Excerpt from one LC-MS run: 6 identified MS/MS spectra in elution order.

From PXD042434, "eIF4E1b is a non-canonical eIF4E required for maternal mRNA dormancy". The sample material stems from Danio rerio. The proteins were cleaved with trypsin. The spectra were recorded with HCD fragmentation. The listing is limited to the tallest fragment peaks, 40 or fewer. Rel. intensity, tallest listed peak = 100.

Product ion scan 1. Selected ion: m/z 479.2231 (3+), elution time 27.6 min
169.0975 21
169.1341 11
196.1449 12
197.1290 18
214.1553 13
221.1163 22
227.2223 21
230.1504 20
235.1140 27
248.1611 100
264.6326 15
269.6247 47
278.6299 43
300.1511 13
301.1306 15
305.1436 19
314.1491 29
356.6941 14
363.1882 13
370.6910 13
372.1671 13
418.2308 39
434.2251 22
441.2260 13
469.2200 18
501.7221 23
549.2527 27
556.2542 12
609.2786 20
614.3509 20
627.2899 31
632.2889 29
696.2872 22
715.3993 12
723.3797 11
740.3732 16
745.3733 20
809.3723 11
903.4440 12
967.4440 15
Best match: PAYHSALM[Oxidation]DADTK 0.99
Observed mass: 1434.647 Da
Fragment ions: 169.0975 is b(2), 230.1504 is y(2)-H2O, 235.1140 is b(4)(2+), 248.1611 is y(2), 269.6247 is b(5)-H2O(2+), 278.6299 is b(5)(2+), 301.1306 is internal-YH, 305.1436 is b(6)-H2O(2+), 314.1491 is b(6)(2+), 363.1882 is y(3), 370.6910 is b(7)(2+), 372.1671 is internal-AYH, 434.2251 is y(4), 441.2260 is a(4), 469.2200 is b(4), 501.7221 is b(9)(2+), 549.2527 is y(5), 556.2542 is b(5), 609.2786 is b(6)-H2O, 627.2899 is b(6), 632.2889 is y(6)-CH4SO, 696.2872 is y(6), 740.3732 is b(7), 745.3733 is y(7)-CH4SO, 809.3723 is y(7), 903.4440 is y(9)-CH4SO, 967.4440 is y(9)

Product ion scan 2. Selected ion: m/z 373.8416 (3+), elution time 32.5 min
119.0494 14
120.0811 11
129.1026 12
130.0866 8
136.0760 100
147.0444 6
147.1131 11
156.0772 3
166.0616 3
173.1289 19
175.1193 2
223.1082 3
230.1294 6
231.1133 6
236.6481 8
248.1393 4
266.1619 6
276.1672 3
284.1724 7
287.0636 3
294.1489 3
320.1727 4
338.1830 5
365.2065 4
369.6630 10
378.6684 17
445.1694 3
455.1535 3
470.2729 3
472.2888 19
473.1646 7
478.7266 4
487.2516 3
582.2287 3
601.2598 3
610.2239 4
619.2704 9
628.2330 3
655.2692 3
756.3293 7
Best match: YSIHC[+45.9877]SVHK 0.90
Observed mass: 1118.503 Da
Fragment ions: 129.1026 is y(1)-H2O, 130.0866 is y(1)-NH3, 136.0760 is immonium Y, 147.1131 is y(1), 223.1082 is a(2), 266.1619 is y(2)-H2O, 284.1724 is y(2), 287.0636 is internal-HC[+45.9877], 320.1727 is internal-SIH-H2O, 338.1830 is internal-SIH, 369.6630 is y(6)-H2O(2+), 378.6684 is y(6)(2+), 470.2729 is y(4), 473.1646 is internal-HC[+45.9877]SV, 478.7266 is y(8)(2+), 601.2598 is y(5)-H2O, 619.2704 is y(5), 756.3293 is y(6)

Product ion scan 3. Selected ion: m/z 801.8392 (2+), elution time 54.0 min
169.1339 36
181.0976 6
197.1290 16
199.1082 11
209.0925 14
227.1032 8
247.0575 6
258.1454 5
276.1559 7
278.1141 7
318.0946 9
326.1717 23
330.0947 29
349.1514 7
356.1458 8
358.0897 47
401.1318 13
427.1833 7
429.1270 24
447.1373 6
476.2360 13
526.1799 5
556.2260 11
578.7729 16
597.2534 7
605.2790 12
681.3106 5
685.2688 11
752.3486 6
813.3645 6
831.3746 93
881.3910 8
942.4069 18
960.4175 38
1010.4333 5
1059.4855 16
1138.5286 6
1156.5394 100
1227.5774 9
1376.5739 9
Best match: EPC[+45.9877]APVEPEEAEEK 0.90
Observed mass: 1601.664 Da
Fragment ions: 169.1339 is internal-PV-CO, 197.1290 is internal-PV, 199.1082 is a(2), 209.0925 is b(2)-H2O, 227.1032 is b(2), 247.0575 is internal-PC[+45.9877], 258.1454 is y(2)-H2O, 276.1559 is y(2), 318.0946 is internal-PC[+45.9877]A, 326.1717 is internal-PVE, 356.1458 is internal-EPE, 358.0897 is b(3)-H2O, 427.1833 is internal-PEEA, 429.1270 is b(4)-H2O, 447.1373 is b(4), 476.2360 is y(4), 526.1799 is b(5)-H2O, 556.2260 is internal-PEEAE, 578.7729 is y(10)(2+), 605.2790 is y(5), 681.3106 is internal-PVEPEE, 685.2688 is internal-PEEAEE, 813.3645 is y(7)-H2O, 831.3746 is y(7), 942.4069 is y(8)-H2O, 960.4175 is y(8), 1059.4855 is y(9), 1138.5286 is y(10)-H2O, 1156.5394 is y(10), 1227.5774 is y(11), 1376.5739 is y(12)

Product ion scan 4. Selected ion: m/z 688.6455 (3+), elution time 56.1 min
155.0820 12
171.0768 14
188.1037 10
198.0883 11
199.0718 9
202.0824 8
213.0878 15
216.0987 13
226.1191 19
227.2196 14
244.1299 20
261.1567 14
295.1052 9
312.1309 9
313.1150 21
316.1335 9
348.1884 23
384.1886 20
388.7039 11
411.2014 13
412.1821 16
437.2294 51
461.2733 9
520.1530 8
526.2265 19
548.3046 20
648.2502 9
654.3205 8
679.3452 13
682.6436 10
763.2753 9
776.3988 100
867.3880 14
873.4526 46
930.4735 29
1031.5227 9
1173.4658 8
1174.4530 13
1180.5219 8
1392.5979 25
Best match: QSNVDKPDC[+45.9877]TGPPMSLSNK 0.90
Observed mass: 2062.915 Da
Fragment ions: 155.0820 is internal-GP, 188.1037 is a(2), 198.0883 is b(2)-H2O, 199.0718 is b(2)-NH3, 202.0824 is internal-SN, 213.0878 is internal-PD, 216.0987 is b(2), 244.1299 is y(2)-NH3, 261.1567 is y(2), 312.1309 is b(3)-H2O, 313.1150 is b(3)-NH3, 316.1335 is internal-PMS, 348.1884 is y(3), 388.7039 is y(7)(2+), 411.2014 is b(4)-H2O, 412.1821 is b(4)-NH3, 437.2294 is y(8)(2+), 461.2733 is y(4), 520.1530 is internal-PDC[+45.9877]TG, 526.2265 is b(5)-H2O, 548.3046 is y(5), 654.3205 is b(6)-H2O, 679.3452 is y(6), 682.6436 is prec-H2O(3+), 776.3988 is y(7), 867.3880 is b(8)-NH3, 873.4526 is y(8), 930.4735 is y(9), 1031.5227 is y(10), 1173.4658 is b(11)-H2O, 1174.4530 is b(11)-NH3, 1180.5219 is y(11), 1392.5979 is y(13)

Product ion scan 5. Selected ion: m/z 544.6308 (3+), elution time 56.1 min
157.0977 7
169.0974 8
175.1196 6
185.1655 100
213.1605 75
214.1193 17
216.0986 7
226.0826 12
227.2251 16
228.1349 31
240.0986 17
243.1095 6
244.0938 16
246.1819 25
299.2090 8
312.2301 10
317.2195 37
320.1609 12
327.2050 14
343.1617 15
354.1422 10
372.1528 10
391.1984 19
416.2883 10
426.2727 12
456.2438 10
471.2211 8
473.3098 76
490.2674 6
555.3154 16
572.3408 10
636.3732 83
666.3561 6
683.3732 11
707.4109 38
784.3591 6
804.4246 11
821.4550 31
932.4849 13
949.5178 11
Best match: VLVNEQQNAYGVAVK 0.99
Observed mass: 1630.871 Da
Fragment ions: 157.0977 is internal-GV, 185.1655 is a(2), 213.1605 is b(2), 214.1193 is internal-VN, 216.0986 is internal-NE-CO, 226.0826 is internal-NE-H2O, 228.1349 is internal-GVA, 243.1095 is internal-QN, 244.0938 is internal-NE, 246.1819 is y(2), 299.2090 is y(3)-H2O, 312.2301 is b(3), 317.2195 is y(3), 320.1609 is internal-YGV, 327.2050 is internal-LVN, 343.1617 is internal-VNE, 354.1422 is internal-NEQ-H2O, 372.1528 is internal-NEQ, 391.1984 is internal-AYGV, 416.2883 is y(4), 426.2727 is b(4), 456.2438 is internal-LVNE, 471.2211 is internal-VNEQ, 473.3098 is y(5), 555.3154 is b(5), 636.3732 is y(6), 683.3732 is b(6), 707.4109 is y(7), 804.4246 is y(8)-NH3, 821.4550 is y(8), 932.4849 is y(9)-NH3, 949.5178 is y(9)

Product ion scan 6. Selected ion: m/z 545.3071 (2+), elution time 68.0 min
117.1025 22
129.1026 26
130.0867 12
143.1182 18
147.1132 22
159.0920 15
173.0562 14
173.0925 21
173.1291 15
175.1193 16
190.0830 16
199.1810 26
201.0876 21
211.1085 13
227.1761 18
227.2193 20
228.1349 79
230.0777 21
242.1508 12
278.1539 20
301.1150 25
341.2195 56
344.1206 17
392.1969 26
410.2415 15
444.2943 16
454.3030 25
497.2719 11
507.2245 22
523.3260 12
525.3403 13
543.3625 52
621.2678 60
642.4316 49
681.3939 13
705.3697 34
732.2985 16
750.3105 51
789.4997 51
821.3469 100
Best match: DGQFVVVVAR 0.99
Observed mass: 1088.600 Da
Fragment ions: 173.0562 is b(2), 175.1193 is y(1), 301.1150 is b(3), 444.2943 is y(4), 543.3625 is y(5), 642.4316 is y(6), 789.4997 is y(7)